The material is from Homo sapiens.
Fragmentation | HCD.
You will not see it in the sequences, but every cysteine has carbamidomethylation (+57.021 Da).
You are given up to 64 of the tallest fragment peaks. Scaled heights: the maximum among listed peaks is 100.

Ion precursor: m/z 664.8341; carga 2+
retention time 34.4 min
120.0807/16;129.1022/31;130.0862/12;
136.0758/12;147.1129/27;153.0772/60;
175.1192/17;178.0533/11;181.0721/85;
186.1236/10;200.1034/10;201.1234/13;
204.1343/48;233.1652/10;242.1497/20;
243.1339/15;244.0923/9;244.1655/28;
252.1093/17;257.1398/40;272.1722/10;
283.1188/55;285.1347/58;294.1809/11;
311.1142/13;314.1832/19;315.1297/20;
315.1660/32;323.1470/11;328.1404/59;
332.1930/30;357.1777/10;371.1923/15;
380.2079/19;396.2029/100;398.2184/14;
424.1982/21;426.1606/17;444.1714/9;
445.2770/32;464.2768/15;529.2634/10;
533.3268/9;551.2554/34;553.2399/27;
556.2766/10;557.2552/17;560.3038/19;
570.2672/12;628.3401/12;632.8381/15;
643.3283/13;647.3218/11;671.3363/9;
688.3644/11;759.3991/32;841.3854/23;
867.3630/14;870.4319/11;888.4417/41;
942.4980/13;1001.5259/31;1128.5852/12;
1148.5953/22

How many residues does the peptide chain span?
The peptide is 11 residues long.

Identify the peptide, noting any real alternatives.
(carb)-HFIEAQDLQGK [confident]

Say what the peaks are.
mz,ion
120.0807,immonium F
129.1022,y1-H2O
130.0862,y1-NH3
147.1129,y1
153.0772,a1
181.0721,b1
186.1236,y2-H2O
200.1034,int(AQ)
204.1343,y2
242.1497,int(LQ)
243.1339,int(IE)
244.0923,int(QD)
314.1832,y3-H2O
315.1297,int(AQD)
315.1660,y3-NH3
328.1404,b2
332.1930,y3
357.1777,int(QDL)
380.2079,y7++
444.1714,int(EAQD)
445.2770,y4
560.3038,y5
570.2672,b4
671.3363,y6-NH3
688.3644,y6
759.3991,y7
867.3630,b7-NH3
870.4319,y8-H2O
888.4417,y8
1001.5259,y9
1148.5953,y10

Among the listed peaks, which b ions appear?
b1, b2 and b4.

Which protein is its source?
Extended synaptotagmin-2 (ESYT2, A0FGR8), residues 390 to 400.